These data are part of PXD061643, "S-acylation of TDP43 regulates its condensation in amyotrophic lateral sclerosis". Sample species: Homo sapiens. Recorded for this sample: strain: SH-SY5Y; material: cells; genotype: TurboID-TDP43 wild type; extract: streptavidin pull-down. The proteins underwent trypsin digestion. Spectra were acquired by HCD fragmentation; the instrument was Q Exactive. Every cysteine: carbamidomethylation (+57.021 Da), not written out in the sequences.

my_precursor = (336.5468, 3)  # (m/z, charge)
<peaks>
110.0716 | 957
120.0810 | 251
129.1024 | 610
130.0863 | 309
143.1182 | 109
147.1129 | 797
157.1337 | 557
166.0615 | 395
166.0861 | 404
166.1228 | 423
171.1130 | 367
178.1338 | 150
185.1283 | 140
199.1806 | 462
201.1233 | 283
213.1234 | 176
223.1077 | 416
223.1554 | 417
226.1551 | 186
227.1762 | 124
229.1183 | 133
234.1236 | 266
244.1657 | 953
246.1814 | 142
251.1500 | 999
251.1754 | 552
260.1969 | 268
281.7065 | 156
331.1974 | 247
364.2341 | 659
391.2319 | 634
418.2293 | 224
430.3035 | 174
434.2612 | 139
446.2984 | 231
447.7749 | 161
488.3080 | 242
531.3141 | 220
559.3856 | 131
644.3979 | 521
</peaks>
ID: LLHLLSSPK
P(correct): 99%
Calculated monoisotopic mass: 1006.6175 Da | Mass error: +1.0 ppm | Intensity explained: 60% | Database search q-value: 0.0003 | Precursor neutral mass: 1006.619 Da | Stretches of unproven order: none
Matched peaks: 110.07 [imm. H] | 129.10 [y1-H2O] | 130.09 [y1-NH3] | 147.11 [y1] | 199.18 [a2] | 201.12 [int LS] | 223.16 [int LH-CO] | 226.16 [y2-H2O] | 227.18 [b2] | 244.17 [y2] | 251.15 [int LH] | 331.20 [y3] | 364.23 [b3] | 391.23 [y7^2] | 418.23 [y4] | 447.77 [y8^2] | 531.31 [y5] | 644.40 [y6]